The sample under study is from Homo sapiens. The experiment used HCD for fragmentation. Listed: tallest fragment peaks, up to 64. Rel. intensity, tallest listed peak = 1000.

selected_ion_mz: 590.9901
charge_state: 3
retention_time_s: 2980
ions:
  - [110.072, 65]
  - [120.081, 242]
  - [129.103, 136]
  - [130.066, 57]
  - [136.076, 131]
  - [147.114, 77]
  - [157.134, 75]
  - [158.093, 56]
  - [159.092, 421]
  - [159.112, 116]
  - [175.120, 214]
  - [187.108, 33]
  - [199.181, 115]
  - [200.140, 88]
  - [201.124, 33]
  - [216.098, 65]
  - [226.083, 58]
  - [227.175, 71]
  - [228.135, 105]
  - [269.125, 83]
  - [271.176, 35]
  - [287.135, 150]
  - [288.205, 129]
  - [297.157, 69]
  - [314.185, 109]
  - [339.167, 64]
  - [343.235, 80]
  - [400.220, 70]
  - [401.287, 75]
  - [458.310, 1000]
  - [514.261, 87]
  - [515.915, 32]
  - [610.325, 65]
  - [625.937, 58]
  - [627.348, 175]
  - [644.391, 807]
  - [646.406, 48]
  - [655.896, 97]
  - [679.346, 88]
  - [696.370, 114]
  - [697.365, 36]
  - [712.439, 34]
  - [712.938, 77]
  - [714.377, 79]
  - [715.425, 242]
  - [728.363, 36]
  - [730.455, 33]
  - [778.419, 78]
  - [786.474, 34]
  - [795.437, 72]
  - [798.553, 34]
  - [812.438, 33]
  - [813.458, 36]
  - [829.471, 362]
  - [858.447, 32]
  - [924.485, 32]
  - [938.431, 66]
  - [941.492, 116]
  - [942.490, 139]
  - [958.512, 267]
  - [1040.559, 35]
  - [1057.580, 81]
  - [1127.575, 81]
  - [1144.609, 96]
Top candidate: ASQINLSVENAWGILR (0.99)
Mods: none
Formula: C78H127N23O24
Monoisotopic mass: 1769.9424 Da
Error: +3.4 ppm
Explained intensity: 76%
Backbone bonds with an ion: 13 of 15
Organism: Homo sapiens
Explained peaks:
158.093  y1-17
159.092  immonium W
159.112  int(SV-28)
175.120  y1
187.108  int(SV)
199.181  int(IL-28)
200.140  int(IN-28)
201.124  int(LS)
216.098  int(SQ)
227.175  int(IL)
228.135  int(IN)
269.125  b3-18
271.176  y2-17
287.135  b3
288.205  y2
314.185  y5-17(2+)
400.220  b4
401.287  y3
458.310  y4
514.261  b5
610.325  b6-17
627.348  b6
644.391  y5
696.370  b7-18
714.377  b7
715.425  y6
795.437  b8-18
812.438  y7-17
813.458  b8
829.471  y7
924.485  b9-18
941.492  y8-17
942.490  b9
958.512  y8
1040.559  y9-17
1057.580  y9
1127.575  b11
1144.609  y10